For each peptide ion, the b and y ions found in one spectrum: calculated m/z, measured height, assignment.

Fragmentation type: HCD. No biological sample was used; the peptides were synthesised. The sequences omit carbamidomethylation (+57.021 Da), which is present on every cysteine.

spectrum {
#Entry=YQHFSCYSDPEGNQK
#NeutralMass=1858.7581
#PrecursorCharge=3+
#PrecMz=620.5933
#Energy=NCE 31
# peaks
672.331 ... 100 y6
336.669 ... 62 y6 2+
823.319 ... 23 b6
446.236 ... 21 y4
787.358 ... 18 y7
874.390 ... 17 y8
575.278 ... 16 y5
429.188 ... 15 b3
576.257 ... 10 b4
1188.442 ... 10 b9
663.289 ... 8 b5
412.163 ... 8 b6 2+
986.383 ... 6 b7
147.113 ... 5 y1
1037.453 ... 4 y9
389.214 ... 2 y3
275.171 ... 2 y2
394.183 ... 2 y7 2+
537.211 ... 2 b8 2+
493.695 ... 2 b7 2+
332.148 ... 1 b5 2+
594.724 ... 1 b9 2+
292.129 ... 1 b2
}

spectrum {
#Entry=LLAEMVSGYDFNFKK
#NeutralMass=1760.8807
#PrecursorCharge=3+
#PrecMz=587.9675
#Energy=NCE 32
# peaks
1105.531 ... 100 y9
227.175 ... 51 b2
1018.499 ... 39 y8
147.113 ... 38 y1
1204.600 ... 28 y10
768.364 ... 24 y13 2+
798.414 ... 23 y6
683.388 ... 21 y5
553.269 ... 21 y9 2+
668.324 ... 15 y11 2+
602.803 ... 13 y10 2+
961.478 ... 12 y7
536.319 ... 11 y4
275.208 ... 11 y2
1335.640 ... 10 y11
732.845 ... 8 y12 2+
422.276 ... 7 y3
824.906 ... 6 y14 2+
298.213 ... 6 b3
509.753 ... 6 y8 2+
558.296 ... 5 b5
427.255 ... 5 b4
342.197 ... 3 y5 2+
481.243 ... 3 y7 2+
}

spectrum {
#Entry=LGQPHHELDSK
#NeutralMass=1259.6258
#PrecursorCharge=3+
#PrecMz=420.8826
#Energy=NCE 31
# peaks
481.738 ... 100 y8 2+
234.145 ... 92 y2
574.278 ... 62 y10 2+
728.357 ... 38 y6
962.469 ... 29 y8
433.212 ... 26 y7 2+
147.113 ... 17 y1
171.113 ... 16 b2
591.298 ... 11 y5
349.172 ... 11 y3
865.416 ... 10 y7
364.682 ... 7 y6 2+
462.256 ... 7 y4
299.171 ... 7 b3
514.251 ... 7 b9 2+
799.385 ... 5 b7
}

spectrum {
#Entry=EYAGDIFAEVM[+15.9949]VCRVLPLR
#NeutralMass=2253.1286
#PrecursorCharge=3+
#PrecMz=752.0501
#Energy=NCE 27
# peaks
803.434 ... 100 y13 2+
729.900 ... 51 y12 2+
981.519 ... 45 y17 2+
946.000 ... 34 y16 2+
859.976 ... 29 y14 2+
694.381 ... 20 y11 2+
293.113 ... 14 b2
917.489 ... 12 y15 2+
629.860 ... 10 y10 2+
580.326 ... 6 y9 2+
175.119 ... 5 y1
649.283 ... 4 b6
536.199 ... 3 b5
385.256 ... 2 y3
364.150 ... 1 b3
457.274 ... 1 y7 2+
}

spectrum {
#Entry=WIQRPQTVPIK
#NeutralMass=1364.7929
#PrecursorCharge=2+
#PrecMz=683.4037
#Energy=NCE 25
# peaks
357.250 ... 100 y3
1009.558 ... 98 b8
147.113 ... 26 y1
1219.695 ... 20 b10
553.809 ... 17 b9 2+
505.283 ... 13 b8 2+
782.477 ... 7 y7
1066.637 ... 7 y9
533.822 ... 6 y9 2+
584.330 ... 4 b4
456.318 ... 4 y4
910.489 ... 3 b7
610.351 ... 3 b10 2+
455.748 ... 3 b7 2+
}

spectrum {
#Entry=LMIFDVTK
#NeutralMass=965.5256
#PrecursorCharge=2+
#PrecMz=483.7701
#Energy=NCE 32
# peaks
722.408 ... 100 y6
609.324 ... 56 y5
245.132 ... 43 b2
853.449 ... 39 y7
248.160 ... 25 y2
347.229 ... 21 y3
462.256 ... 18 y4
147.113 ... 15 y1
}

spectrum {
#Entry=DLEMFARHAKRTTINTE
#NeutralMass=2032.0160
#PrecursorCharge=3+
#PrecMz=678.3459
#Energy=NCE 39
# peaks
148.060 ... 100 y1
229.118 ... 76 b2
678.330 ... 65 y6
249.108 ... 43 y2
902.960 ... 40 y15 2+
838.438 ... 38 y14 2+
358.161 ... 31 b3
892.965 ... 25 b15 2+
779.401 ... 22 b13 2+
772.918 ... 18 y13 2+
835.943 ... 14 b14 2+
699.384 ... 11 y12 2+
863.408 ... 9 b7
1170.623 ... 9 y10
1033.564 ... 8 y9
489.201 ... 7 b4
962.527 ... 6 y8
834.432 ... 6 y7
1071.504 ... 5 b9
}

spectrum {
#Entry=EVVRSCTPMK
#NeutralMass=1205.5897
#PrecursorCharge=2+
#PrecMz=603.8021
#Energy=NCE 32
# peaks
832.398 ... 100 b7
147.113 ... 73 y1
375.206 ... 63 y3
1060.491 ... 60 b9
539.281 ... 17 y9 2+
731.350 ... 14 b6
465.229 ... 13 b8 2+
229.118 ... 10 b2
278.153 ... 10 y2
489.747 ... 10 y8 2+
723.316 ... 8 y6
978.486 ... 6 y8
}

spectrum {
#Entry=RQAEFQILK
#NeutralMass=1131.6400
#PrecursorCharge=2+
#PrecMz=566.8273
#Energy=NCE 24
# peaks
873.458 ... 100 b7
986.542 ... 75 b8
760.374 ... 64 b6
260.197 ... 44 y2
147.113 ... 36 y1
437.233 ... 32 b7 2+
380.690 ... 27 b6 2+
485.247 ... 18 b4
493.775 ... 12 b8 2+
373.281 ... 9 y3
648.408 ... 9 y5
976.546 ... 7 y8
632.315 ... 5 b5
316.661 ... 4 b5 2+
501.340 ... 3 y4
}

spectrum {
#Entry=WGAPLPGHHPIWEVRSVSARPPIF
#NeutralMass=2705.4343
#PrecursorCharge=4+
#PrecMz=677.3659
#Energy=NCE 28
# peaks
728.060 ... 100 y19 3+
798.106 ... 54 y21 3+
877.491 ... 51 y15 2+
244.108 ... 43 b2
840.792 ... 31 y23 3+
315.145 ... 25 b3
772.423 ... 21 y13 2+
1091.587 ... 21 y19 2+
614.862 ... 19 y11 2+
946.021 ... 15 y16 2+
821.785 ... 14 y22 3+
585.330 ... 10 y15 3+
166.086 ... 8 y1
765.755 ... 7 y20 3+
279.170 ... 7 y2
631.016 ... 6 y16 3+
477.241 ... 5 b9 2+
473.276 ... 4 y4
828.965 ... 4 y14 2+
679.383 ... 3 y12 2+
1014.550 ... 3 y17 2+
789.404 ... 2 b14 2+
}